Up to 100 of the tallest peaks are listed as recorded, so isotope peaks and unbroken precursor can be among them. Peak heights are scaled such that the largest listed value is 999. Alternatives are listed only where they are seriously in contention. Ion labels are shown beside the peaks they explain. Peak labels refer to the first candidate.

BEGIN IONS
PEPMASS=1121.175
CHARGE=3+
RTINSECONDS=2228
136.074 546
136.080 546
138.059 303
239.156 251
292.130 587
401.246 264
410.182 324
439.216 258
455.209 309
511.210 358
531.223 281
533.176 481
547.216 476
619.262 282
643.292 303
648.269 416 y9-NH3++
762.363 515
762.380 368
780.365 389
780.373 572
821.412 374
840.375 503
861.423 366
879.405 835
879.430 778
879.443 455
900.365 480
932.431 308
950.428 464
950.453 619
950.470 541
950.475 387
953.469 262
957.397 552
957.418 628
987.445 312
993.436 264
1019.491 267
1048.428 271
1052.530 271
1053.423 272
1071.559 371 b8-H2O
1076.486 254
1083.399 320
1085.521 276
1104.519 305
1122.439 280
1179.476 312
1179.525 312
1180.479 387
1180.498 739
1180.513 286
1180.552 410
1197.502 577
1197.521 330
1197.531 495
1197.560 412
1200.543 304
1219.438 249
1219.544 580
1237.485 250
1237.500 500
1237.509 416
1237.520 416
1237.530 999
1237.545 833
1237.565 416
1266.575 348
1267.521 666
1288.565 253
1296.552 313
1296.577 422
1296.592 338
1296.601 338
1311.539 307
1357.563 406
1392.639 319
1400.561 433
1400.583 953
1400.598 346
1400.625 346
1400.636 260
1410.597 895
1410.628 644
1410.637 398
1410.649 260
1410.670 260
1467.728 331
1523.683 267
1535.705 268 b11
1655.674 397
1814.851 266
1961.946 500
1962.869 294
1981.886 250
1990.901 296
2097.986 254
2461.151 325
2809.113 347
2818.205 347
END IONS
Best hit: KMRRQEEMMWEKEEKMRRQEEM[Oxidation]MW
Probability correct: 0.15
Lower-ranked matches: KMRRQEEMMWEKEEKMRRQEEMM[Oxidation]W (0.15); KMRRQEEM[Oxidation]MWEKEEKMRRQEEMMW (0.10); KMRRQEEMM[Oxidation]WEKEEKMRRQEEMMW (0.05); anything else (0.55)
Neutral mass: 3360.503 Da

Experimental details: Species of origin: Homo sapiens. Digestion: none; peptides measured without protease treatment. The instrument used was TripleTOF 5600.